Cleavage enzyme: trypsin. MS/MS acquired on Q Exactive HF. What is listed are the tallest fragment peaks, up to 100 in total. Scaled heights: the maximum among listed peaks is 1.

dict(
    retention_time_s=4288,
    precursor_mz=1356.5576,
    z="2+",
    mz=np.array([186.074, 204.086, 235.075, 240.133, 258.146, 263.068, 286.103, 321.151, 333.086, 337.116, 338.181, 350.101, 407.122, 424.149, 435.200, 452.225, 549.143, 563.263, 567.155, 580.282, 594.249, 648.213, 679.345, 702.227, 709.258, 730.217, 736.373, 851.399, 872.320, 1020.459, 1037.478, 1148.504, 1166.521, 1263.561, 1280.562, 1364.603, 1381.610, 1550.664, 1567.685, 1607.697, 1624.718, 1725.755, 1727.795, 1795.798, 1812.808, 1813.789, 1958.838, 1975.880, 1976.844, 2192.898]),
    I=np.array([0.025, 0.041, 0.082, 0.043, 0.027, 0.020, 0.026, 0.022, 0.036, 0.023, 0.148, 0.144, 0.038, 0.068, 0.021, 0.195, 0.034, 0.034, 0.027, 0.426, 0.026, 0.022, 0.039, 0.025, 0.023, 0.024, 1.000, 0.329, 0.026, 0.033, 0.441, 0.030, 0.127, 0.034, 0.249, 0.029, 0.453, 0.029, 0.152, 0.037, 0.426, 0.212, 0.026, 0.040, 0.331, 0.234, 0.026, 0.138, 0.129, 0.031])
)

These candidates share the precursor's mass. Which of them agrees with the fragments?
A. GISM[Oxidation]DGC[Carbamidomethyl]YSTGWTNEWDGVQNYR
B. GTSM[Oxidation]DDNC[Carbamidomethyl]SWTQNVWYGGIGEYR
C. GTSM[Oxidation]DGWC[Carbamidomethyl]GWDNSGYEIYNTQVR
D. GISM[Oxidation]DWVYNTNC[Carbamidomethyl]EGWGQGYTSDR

Answer: A
Matched b and y ions stand at 16 for A, 2 for B, 0 for C and 2 for D.

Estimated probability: 99%
Assignments: {"235.075": "int SM[Oxidation]", "240.133": "b(3)-H2O", "258.146": "b(3)", "263.068": "int M[Oxidation]D", "321.151": "y(2)-NH3", "333.086": "int DGC[Carbamidomethyl]", "338.181": "y(2)", "350.101": "int SM[Oxidation]D", "407.122": "int SM[Oxidation]DG", "435.200": "y(3)-NH3", "452.225": "y(3)", "580.282": "y(4)", "679.345": "y(5)", "736.373": "y(6)", "851.399": "y(7)", "1020.459": "y(8)-NH3", "1037.478": "y(8)", "1148.504": "y(9)-H2O", "1166.521": "y(9)", "1280.562": "y(10)", "1381.610": "y(11)", "1550.664": "y(12)-NH3", "1567.685": "y(12)", "1607.697": "y(13)-NH3", "1624.718": "y(13)", "1725.755": "y(14)", "1812.808": "y(15)", "1958.838": "y(16)-NH3", "2192.898": "y(18)"}